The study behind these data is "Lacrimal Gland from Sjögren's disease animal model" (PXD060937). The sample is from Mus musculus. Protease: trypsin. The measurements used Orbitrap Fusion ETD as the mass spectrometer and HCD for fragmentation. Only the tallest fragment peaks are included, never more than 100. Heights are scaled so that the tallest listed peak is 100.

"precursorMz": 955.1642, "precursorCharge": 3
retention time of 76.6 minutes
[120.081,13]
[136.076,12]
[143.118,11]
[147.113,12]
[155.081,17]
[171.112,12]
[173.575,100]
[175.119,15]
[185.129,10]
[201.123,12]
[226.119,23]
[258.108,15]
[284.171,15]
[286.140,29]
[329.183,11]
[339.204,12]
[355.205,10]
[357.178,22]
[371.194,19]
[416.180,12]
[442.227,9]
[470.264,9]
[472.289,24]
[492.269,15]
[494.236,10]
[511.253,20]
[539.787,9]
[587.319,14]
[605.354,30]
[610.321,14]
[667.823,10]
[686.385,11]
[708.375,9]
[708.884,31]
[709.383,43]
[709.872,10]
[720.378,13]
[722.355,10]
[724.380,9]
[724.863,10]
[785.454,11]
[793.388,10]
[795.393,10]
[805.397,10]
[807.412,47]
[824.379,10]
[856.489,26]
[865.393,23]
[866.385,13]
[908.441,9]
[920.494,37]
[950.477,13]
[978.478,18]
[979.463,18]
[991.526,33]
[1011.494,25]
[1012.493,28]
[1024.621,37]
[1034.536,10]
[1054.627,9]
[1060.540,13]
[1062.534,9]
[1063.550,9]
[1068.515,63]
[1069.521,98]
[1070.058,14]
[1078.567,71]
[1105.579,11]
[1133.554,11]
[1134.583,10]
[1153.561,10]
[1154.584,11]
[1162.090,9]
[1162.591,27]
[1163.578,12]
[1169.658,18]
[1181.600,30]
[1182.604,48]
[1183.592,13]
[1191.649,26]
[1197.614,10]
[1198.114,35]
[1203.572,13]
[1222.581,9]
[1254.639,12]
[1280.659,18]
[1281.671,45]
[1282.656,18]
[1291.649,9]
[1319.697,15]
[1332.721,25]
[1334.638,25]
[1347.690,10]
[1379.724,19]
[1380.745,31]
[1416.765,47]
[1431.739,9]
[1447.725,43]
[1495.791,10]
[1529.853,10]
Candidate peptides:
1. VADALANAAGHLDDLPGALSALSDLHAHK (prob. 0.99)
Formula: C124H199N37O41
Calculated mass: 2862.4624 Da
Error: +2.9 ppm
Share of listed intensity explained: 41%
Precursor neutral mass: 2862.471 Da
Peaks accounted for: y1 at 147.113; y2 at 284.171; y3 at 355.205; y4 at 492.269; y5 at 605.354; y6 at 720.378; y7 at 807.412; y8 at 920.494; y9 at 991.526; y10 at 1078.567; y10²⁺ at 539.787; y11 at 1191.649; y13 at 1319.697; y14 at 1416.765; y14²⁺ at 708.884; y15 at 1529.853; y23²⁺ at 1162.090; y24²⁺ at 1197.614; b2 at 171.112; b3 at 286.140; b4 at 357.178; b5 at 470.264; b14 at 1334.638; b14²⁺ at 667.823; b15 at 1447.725; y10-H2O at 1060.540; y11-H2O²⁺ at 587.319; y26-H2O²⁺ at 1280.659; b8-H2O at 708.375; b23-H2O²⁺ at 1063.550; b27-H2O²⁺ at 1281.671; a2 at 143.118; a4 at 329.183; int(PGA) at 226.119; int(ADA) at 258.108; int(LPGA) at 339.204; int(ADAL) at 371.194; y14²⁺ iso1 at 709.383